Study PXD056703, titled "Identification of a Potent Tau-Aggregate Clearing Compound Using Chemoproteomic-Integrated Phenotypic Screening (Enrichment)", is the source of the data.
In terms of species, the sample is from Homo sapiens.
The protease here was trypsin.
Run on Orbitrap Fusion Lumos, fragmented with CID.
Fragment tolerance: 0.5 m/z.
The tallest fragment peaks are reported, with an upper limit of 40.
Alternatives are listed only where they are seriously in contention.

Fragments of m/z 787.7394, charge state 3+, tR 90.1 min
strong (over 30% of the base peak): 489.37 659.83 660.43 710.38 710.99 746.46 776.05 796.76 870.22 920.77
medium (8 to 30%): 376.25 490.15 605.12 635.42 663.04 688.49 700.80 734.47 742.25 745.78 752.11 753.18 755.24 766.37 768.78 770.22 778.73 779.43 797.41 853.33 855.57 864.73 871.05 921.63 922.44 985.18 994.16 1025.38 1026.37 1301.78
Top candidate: EDGGYTFTATPEDFPK(tmt)K(tmt) [99%]
Mods: a TMT 6/10/11-plex tag on K16 and a TMT 6/10/11-plex tag on K17 | Precursor mass error: +0.9 ppm | Share of listed intensity explained: 49% | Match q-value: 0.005 | Taxon: Homo sapiens | Residues the ladder does not order: E1-Y5, P11-E12, P15-K16
Interpreted peaks:
| m/z | ion |
|---|---|
| 376.25 | y1+ |
| 489.37 | y4++ |
| 659.83 | y7++ |
| 710.38 | y8++ |
| 745.78 | y9++ |
| 796.76 | y10++ |
| 870.22 | y11++ |
| 920.77 | y12++ |
| 770.22 | b7+ |
| 635.42 | b12++ |
| 766.37 | b14++ |
| 1301.78 | y7-NH3+ |
| 605.12 | b6-H2O+ |
| 853.33 | b8-H2O+ |
| 1025.38 | b10-H2O+ |
| 742.25 | a7+ |